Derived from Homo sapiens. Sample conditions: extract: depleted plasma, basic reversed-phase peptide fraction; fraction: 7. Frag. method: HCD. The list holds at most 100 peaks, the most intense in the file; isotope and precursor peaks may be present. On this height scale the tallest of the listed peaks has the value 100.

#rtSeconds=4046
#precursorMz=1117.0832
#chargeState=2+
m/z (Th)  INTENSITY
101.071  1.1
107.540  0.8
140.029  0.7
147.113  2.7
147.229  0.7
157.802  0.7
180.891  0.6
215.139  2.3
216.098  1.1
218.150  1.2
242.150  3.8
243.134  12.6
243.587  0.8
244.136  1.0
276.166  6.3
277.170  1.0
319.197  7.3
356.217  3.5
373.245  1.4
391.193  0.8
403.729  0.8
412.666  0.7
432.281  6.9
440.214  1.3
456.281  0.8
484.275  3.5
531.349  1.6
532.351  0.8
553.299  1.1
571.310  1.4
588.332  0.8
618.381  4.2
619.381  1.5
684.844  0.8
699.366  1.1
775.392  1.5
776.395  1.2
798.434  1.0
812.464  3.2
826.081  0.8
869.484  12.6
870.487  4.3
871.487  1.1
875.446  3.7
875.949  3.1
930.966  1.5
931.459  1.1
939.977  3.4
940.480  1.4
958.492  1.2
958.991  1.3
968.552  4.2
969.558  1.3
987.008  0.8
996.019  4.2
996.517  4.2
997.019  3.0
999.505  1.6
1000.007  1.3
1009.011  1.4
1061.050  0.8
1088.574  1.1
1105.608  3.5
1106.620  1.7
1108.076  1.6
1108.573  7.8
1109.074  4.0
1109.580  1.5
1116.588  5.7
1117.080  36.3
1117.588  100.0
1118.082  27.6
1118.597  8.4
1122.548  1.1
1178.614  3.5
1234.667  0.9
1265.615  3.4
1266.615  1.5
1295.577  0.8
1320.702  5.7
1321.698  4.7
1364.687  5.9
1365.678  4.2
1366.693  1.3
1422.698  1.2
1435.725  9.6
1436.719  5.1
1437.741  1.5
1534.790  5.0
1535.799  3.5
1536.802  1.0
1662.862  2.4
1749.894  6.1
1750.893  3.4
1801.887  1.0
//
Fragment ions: 812.464 [y(8)]; 869.484 [y(9) +G]; 968.552 [y(10) +V]; 1105.608 [y(11) +H]; 1320.702 [y(13) +SQ]; 1435.725 [y(14) +D]; 1534.790 [y(15) +V]; 1662.862 [y(16) +Q]; 1749.894 [y(17) +S]; 875.446 [y(17)++]; 996.019 [y(19)++ +IQ]; 243.134 [b(2) +LE]; 356.217 [b(3) +I]; 484.275 [b(4) +Q]; 571.310 [b(5) +S]; 699.366 [b(6) +Q]; 798.434 [b(7) +V]; 1265.615 [b(11)]; 1364.687 [b(12) +V]; 1088.574 [y(11)-NH3]; 930.966 [y(18)-NH3++]; 987.008 [y(19)-H2O++]; 215.139 [a(2)]; 456.281 [a(4)]; 1108.076 [precursor-H2O++]; 1108.573 [precursor-NH3++]; 1117.080 [precursor++]; 216.098 [internal QS]; 242.150 [internal IQ]; 101.071 [Imm-Q]; 244.136 [b(2) 13C]; 870.487 [y(9) 13C]; 871.487 [y(9) 13C2]; 875.949 [y(17)++ 13C]; 969.558 [y(10) 13C]; 996.517 [y(19)++ 13C]; 997.019 [y(19)++ 13C2]; 1106.620 [y(11) 13C]; 1109.074 [precursor-NH3++ 13C]; 1109.580 [precursor-NH3++ 13C2]; 1266.615 [b(11) 13C]; 1321.698 [y(13) 13C]; 1436.719 [y(14) 13C]; 1535.799 [y(15) 13C]; 1536.802 [y(15) 13C2]; 1750.893 [y(17) 13C]
Top hit: LEIQSQVDSQHVGHSVLTAKG, 99%
PTMs: none
Organism: Homo sapiens